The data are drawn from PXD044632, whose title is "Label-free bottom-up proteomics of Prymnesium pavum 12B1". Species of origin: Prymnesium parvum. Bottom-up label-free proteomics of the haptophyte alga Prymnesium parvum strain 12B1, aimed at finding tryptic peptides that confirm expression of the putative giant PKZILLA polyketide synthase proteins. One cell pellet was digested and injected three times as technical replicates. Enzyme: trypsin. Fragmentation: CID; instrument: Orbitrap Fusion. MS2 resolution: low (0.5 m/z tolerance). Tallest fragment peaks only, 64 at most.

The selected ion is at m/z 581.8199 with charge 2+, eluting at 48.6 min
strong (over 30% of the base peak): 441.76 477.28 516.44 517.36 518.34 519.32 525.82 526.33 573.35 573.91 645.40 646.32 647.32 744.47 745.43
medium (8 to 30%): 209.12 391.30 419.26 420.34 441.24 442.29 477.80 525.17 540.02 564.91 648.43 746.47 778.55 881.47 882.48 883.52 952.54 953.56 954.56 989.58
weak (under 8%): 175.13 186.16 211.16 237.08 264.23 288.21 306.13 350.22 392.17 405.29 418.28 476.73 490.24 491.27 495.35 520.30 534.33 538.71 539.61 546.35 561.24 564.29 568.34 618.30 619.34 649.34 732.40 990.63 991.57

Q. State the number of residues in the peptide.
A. Residue count: 10.

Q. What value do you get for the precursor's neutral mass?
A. Applying (m/z − 1.00728) × 2 yields 1161.625 Da.

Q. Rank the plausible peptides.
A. LPAHVEPMIR [confident, 99%]

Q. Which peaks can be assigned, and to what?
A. y1 (175.13) | y2 (288.21) | y4 (516.44) | y5 (645.40) | y6 (744.47) | y7 (881.47) | y7++ (441.24) | y8 (952.54) | b2 (211.16) | b3-H2O (264.23) | a4 (391.30) | y3 or b4 (419.26)

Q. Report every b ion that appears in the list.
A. b2.

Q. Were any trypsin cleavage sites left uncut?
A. No.